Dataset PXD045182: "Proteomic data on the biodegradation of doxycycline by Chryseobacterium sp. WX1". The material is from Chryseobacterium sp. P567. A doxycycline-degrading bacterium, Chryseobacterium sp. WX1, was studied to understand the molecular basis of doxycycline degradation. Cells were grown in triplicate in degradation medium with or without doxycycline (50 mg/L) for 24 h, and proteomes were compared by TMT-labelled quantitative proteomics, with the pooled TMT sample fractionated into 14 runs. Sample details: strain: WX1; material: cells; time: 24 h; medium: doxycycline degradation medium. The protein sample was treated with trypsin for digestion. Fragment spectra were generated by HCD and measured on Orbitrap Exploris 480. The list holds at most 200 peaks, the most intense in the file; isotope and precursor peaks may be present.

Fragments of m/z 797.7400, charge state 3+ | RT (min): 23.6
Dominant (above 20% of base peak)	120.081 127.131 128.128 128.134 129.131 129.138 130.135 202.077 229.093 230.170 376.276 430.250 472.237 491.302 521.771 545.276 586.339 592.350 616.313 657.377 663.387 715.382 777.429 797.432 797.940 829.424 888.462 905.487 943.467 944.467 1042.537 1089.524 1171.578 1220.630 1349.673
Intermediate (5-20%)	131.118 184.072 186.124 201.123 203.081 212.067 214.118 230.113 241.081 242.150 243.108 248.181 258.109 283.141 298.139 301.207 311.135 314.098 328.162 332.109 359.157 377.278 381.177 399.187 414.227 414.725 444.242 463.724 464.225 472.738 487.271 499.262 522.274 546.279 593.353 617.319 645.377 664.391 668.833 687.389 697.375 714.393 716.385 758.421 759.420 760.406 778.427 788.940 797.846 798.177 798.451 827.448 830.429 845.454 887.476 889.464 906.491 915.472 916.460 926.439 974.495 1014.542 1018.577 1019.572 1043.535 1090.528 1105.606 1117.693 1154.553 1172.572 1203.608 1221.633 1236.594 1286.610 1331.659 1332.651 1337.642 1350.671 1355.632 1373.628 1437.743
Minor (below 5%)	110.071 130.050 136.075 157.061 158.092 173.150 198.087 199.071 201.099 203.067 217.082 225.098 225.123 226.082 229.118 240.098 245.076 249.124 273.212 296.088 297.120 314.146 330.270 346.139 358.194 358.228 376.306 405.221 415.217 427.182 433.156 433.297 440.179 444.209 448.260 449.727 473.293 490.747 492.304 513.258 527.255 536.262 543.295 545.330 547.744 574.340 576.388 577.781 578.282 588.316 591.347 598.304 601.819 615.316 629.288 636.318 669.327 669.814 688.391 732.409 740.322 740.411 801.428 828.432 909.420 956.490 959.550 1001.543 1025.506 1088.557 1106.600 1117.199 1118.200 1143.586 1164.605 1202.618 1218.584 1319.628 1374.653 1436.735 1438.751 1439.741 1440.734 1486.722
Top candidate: (+229.16)-AEN(+0.98)AVNNVEN(+0.98)SLQNATDK(+229.16)
Confidence: near certain, 99%
Alternative assignments: none found
Elemental formula: C93[13C]8H165N25[15N]2O39
Share of listed intensity explained: 64%
Bond coverage: 17 of 17
Source protein: YtxH domain-containing protein (EU348_21415, A0A411DTF5)
Position in protein: 9-26
Measured neutral mass: 2390.198 Da
Marked peaks: 943.467 = b7; 616.313 = b4; 592.350 = y3; 715.382 = b5; 777.429 = y5; 127.131 = reporter ion; 376.276 = y1; 545.276 = b3; 128.128 = reporter ion; 829.424 = b6; 663.387 = y4; 128.134 = reporter ion; 230.170 = whole tag; 1042.537 = b8; 491.302 = y2; 129.131 = reporter ion; 905.487 = y6; 1171.578 = b9; 1220.630 = y9; 944.467 = b7 isotope; 129.138 = reporter ion; 130.135 = reporter ion; 1349.673 = y10; 430.250 = b2; 229.093 = NN internal; 1018.577 = y7; 778.427 = y5 isotope; 716.385 = b5 isotope; 444.242 = y6-H2O²⁺; 593.353 = y3 isotope; 760.406 = y5-NH3; 1043.535 = b8 isotope; 314.098 = EN(+0.98)S-H2O internal; 1373.628 = b11; 242.150 = LQ internal; 214.118 = VN internal; 915.472 = a7; 1014.542 = a8; 328.162 = VNN internal; 1332.651 = y10-NH3; 1105.606 = y8; 1350.671 = y10 isotope; 1172.572 = b9 isotope; 664.391 = y4 isotope; 617.319 = b4 isotope; 687.389 = a5; 1355.632 = b11-H2O; 332.109 = EN(+0.98)S internal; 546.279 = b3 isotope; 243.108 = QN internal; 377.278 = y1 isotope; 1331.659 = y10-H2O; 830.429 = b6 isotope; 887.476 = y6-H2O; 1221.633 = y9 isotope; 301.207 = b1; 1203.608 = y9-NH3; 926.439 = b7-NH3; 201.123 = SL internal; 1286.610 = b10; 1154.553 = b9-NH3; 186.124 = VN-CO internal; 645.377 = y4-H2O; 697.375 = b5-H2O; 906.491 = y6 isotope; 1019.572 = y7 isotope; 574.340 = y3-H2O; 1143.586 = a9; 203.067 = N(+0.98)S internal; 492.304 = y2 isotope; 801.428 = a6; 314.146 = QNA internal; 1486.722 = b12; 473.293 = y2-H2O; 688.391 = a5 isotope; 601.819 = y9-H2O²⁺; 1106.600 = y8 isotope; 245.076 = EN(+0.98) internal; 201.099 = NN-CO internal; 217.082 = TD internal; 273.212 = a1; 598.304 = b4-H2O; 1025.506 = b8-NH3; 1001.543 = y7-NH3; 199.071 = TD-H2O internal; 1202.618 = y9-H2O; 588.316 = a4; 444.209 = N(+0.98)SLQ internal; 229.118 = VE internal